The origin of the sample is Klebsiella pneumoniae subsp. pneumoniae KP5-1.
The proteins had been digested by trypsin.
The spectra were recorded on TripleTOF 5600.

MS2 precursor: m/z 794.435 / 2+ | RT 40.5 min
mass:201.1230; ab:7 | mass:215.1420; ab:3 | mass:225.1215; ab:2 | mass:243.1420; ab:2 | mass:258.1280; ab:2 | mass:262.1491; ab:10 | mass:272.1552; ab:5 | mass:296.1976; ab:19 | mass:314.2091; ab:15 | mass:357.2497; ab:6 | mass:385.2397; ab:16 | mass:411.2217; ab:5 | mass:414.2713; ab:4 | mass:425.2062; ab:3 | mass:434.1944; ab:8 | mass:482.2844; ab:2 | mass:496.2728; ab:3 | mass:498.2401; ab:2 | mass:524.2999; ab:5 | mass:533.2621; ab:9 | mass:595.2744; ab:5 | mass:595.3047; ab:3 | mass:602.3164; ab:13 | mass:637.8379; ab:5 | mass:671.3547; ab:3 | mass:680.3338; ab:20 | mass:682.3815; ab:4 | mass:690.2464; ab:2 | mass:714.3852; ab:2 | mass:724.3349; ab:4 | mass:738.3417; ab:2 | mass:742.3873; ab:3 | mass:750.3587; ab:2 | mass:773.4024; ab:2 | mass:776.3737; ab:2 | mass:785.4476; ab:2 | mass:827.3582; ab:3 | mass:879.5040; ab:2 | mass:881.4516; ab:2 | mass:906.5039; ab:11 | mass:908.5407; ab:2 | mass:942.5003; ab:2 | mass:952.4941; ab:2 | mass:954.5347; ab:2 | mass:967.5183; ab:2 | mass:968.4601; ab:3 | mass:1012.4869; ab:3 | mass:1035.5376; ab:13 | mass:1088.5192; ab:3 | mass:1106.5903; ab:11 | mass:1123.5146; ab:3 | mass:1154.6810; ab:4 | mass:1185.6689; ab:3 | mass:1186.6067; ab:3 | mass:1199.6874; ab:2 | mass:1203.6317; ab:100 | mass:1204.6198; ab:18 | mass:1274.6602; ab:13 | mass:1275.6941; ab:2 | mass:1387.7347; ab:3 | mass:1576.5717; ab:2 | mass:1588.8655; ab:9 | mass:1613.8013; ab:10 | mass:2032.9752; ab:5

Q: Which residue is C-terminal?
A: R = arginine.

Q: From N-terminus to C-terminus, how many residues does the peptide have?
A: Number of residues: 15.

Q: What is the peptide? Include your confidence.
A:
1. LSLAPAELLFVGDSR (99%)

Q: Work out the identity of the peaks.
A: 262.1491 -> y2, 434.1944 -> y4, 533.2621 -> y5, 680.3338 -> y6, 906.5039 -> y8, 1035.5376 -> y9, 1106.5903 -> y10, 1203.6317 -> y11, 602.3164 -> y11^2+, 1274.6602 -> y12, 637.8379 -> y12^2+, 1387.7347 -> y13, 201.1230 -> b2, 314.2091 -> b3, 385.2397 -> b4, 482.2844 -> b5, 682.3815 -> b7, 908.5407 -> b9, 1154.6810 -> b11, 776.3737 -> y7-NH3, 1186.6067 -> y11-NH3, 296.1976 -> b3-H2O, 357.2497 -> a4, 785.4476 -> prec-H2O^2+, 272.1552 -> internal-SLA, 411.2217 -> internal-PAEL, 524.2999 -> internal-PAELL, 1204.6198 -> y11 M+1

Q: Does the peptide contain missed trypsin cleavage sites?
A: Missed sites: 0.

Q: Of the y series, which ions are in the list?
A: y2, y4, y5, y6, y8, y9, y10, y11, y12 and y13.

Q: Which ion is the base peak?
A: The signal at m/z 1203.6317 corresponds to y11, namely the last 11 residues (PAELLFVGDSR), charge 1+.